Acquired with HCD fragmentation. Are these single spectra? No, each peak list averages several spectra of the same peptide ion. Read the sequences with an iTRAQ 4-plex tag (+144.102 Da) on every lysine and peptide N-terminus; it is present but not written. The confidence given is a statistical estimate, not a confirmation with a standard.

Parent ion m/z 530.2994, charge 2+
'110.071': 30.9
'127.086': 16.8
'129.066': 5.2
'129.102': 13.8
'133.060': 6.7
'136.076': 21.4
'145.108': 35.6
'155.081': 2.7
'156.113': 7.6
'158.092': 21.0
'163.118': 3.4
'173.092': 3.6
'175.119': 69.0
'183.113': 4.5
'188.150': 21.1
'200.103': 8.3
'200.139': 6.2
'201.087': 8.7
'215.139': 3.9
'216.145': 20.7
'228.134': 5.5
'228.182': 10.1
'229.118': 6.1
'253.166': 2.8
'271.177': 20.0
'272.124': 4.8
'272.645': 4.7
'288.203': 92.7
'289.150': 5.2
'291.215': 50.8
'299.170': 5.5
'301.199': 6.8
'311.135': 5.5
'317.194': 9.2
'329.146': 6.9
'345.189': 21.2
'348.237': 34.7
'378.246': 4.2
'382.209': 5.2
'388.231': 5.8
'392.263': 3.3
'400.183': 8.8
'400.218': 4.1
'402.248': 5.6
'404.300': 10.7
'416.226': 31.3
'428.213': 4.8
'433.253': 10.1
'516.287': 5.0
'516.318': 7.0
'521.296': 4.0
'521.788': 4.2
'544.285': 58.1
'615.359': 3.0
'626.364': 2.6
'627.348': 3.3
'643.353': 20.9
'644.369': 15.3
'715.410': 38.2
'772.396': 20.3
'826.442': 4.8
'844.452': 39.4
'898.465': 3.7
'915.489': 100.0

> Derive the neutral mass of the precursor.
Computed: 1058.584 Da. Method: (m/z − 1.00728) × 2.

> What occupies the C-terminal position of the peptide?
R, arginine.

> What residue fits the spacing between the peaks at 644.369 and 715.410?
The distance between the peaks is 71.041, which fits the residue mass of alanine (A), 71.037.

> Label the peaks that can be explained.
288.20 = y2, 175.12 = y1, 544.29 = b4, 844.45 = y7, 715.41 = y6, 145.11 = intact tag, 416.23 = b3, 345.19 = b2, 188.15 = a1, 158.09 = y1-NH3, 643.35 = b5, 216.15 = b1, 772.40 = b6, 271.18 = y2-NH3, 644.37 = y5, 317.19 = a2, 201.09 = EA internal, 200.10 = AQ internal, 516.32 = y4, 329.15 = EAQ internal, 200.14 = QV-CO internal, 229.12 = VE internal, 388.23 = a3, 299.17 = AQV internal, 311.14 = EAQ-H2O internal, 228.13 = QV internal, 516.29 = a4, 826.44 = y7-H2O, 428.21 = EAQV internal, 521.79 = precursor-NH3^2+, 400.22 = y3-NH3, 521.30 = precursor-H2O^2+, 173.09 = EA-CO internal, 627.35 = y5-NH3, 615.36 = a5, 626.36 = y5-H2O

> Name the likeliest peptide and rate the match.
AEAQVELR (99%)

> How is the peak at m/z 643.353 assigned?
Ion b5 is the peak at m/z 643.353: the first 5 residues (AEAQV), charge 1+.